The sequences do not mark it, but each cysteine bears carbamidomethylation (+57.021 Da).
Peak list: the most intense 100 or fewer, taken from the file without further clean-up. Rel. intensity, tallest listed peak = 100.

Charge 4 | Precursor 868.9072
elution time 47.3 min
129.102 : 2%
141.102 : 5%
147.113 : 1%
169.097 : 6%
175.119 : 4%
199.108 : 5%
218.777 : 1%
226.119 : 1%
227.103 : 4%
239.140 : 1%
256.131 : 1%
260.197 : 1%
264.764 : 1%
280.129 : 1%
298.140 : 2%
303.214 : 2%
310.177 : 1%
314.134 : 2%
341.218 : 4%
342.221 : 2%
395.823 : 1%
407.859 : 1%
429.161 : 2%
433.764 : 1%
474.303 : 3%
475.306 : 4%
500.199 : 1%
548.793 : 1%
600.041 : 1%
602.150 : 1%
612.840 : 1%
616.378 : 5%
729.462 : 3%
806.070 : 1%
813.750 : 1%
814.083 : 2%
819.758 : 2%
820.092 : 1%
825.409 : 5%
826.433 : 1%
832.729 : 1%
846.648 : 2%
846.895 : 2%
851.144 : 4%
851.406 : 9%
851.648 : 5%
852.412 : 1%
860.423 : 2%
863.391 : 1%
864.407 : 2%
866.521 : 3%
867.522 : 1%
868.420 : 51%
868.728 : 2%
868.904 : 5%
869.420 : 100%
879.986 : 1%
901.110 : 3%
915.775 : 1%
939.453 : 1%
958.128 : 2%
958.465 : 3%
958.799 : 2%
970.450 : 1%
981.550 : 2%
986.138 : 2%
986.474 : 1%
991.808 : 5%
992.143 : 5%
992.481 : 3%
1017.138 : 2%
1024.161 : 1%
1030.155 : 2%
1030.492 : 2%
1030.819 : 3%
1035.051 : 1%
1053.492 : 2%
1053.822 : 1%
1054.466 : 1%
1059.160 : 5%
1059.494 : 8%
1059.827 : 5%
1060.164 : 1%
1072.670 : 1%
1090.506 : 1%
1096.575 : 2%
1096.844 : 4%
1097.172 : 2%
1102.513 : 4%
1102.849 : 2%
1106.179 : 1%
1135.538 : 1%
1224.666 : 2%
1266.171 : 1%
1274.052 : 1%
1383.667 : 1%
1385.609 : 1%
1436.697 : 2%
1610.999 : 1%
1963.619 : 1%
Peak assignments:
m/z 129.10: y1-H2O
m/z 141.10: a2
m/z 147.11: y1
m/z 169.10: b2
m/z 280.13: b3-H2O
m/z 298.14: b3
m/z 303.21: y2
m/z 314.13: internal-PES
m/z 429.16: internal-PESD
m/z 433.76: y7++
m/z 500.20: b5
m/z 548.79: y9++
m/z 612.84: y10++
m/z 616.38: y5
m/z 729.46: y6
m/z 851.14: y29++++
m/z 864.41: p-H2O++++
m/z 866.52: y7
m/z 867.52: y7 isotope
m/z 868.90: p++++
m/z 958.13: y24+++
m/z 958.47: y24+++ isotope
m/z 958.80: y24+++ 2nd isotope
m/z 981.55: y8
m/z 991.81: y25+++
m/z 992.14: y25+++ isotope
m/z 992.48: y25+++ 2nd isotope
m/z 1030.16: y26+++
m/z 1030.49: y26+++ isotope
m/z 1030.82: y26+++ 2nd isotope
m/z 1059.16: y27+++
m/z 1059.49: y27+++ isotope
m/z 1059.83: y27+++ 2nd isotope
m/z 1060.16: y27+++ 3rd isotope
m/z 1096.58: y9
m/z 1224.67: y10
m/z 1436.70: y24++
Hits: {"APESDTGDEDQDQERDTVFLKDN[+0.9840]HLAIERK": "90%"}
Modifications: deamidation on N23
Formula: C144H226N42O58
Backbone bonds with an ion: 14 of 29
Protein match: Band 4.1-like protein 1 (EPB41L1, Q9H4G0)
Protein positions: 575-604
Organism: Homo sapiens
Precursor neutral mass: 3471.600 Da
Residues the ladder does not order: G7-L20, A26-E28

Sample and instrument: Organism: Homo sapiens. The protein sample was treated with trypsin for digestion. Ions fragmented via HCD.